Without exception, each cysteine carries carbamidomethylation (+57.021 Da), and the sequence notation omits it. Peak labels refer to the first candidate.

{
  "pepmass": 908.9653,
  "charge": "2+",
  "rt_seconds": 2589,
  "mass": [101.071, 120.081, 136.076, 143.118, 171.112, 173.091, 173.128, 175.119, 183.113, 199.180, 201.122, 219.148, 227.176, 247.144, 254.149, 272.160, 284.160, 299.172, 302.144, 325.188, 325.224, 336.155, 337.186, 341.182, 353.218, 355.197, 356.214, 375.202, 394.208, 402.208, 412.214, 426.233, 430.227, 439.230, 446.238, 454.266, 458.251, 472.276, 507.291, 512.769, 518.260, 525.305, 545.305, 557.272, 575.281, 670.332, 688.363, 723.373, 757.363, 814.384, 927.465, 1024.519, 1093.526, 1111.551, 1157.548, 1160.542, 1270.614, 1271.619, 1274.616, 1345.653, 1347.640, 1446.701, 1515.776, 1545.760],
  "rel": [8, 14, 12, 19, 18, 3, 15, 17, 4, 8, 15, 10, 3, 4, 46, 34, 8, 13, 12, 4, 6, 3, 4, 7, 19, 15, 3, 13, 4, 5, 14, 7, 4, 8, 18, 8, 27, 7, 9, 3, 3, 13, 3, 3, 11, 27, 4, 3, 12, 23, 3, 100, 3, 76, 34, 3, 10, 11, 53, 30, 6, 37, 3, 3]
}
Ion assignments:
y3 +RPW	458.251
y5 +PD	670.332
y6 +S	757.363
y7 +G	814.384
y8 +L	927.465
y9 +P	1024.519
y9++	512.769
y10 +S	1111.551
y11 +Y	1274.616
y12 +A	1345.653
y13 +T	1446.701
y14 +V	1545.760
b2 +GI	171.112
b3 +T	272.160
b5 +VT	472.276
b15	1515.776
b3-H2O	254.149
b4-H2O	353.218
b5-H2O	454.266
b6-H2O	525.305
b7-H2O	688.363
a2	143.118
int. TA	173.091
int. TV-CO	173.128
int. TV-H2O	183.113
int. TV	201.122
int. TAY	336.155
int. SPLG	355.197
imm Y	136.076
Proposed sequence: GITVTAYSPLGSPDRPW [99%]
Modifications: none
Elemental formula: C83H125N21O25
Intensity explained: 68%
Bonds covered: 13 of 16
Observed mass: 1815.916 Da
Order taken from the database: G1-I2, P13-D14, P16-W17

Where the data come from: The sample derives from Homo sapiens. Recorded for this sample: run type: fraction series; strain: HCCLM3; material: cells; health: hepatocellular carcinoma; method: Q Exactive, data-dependent LC-MS/MS. The spectra were recorded with HCD fragmentation.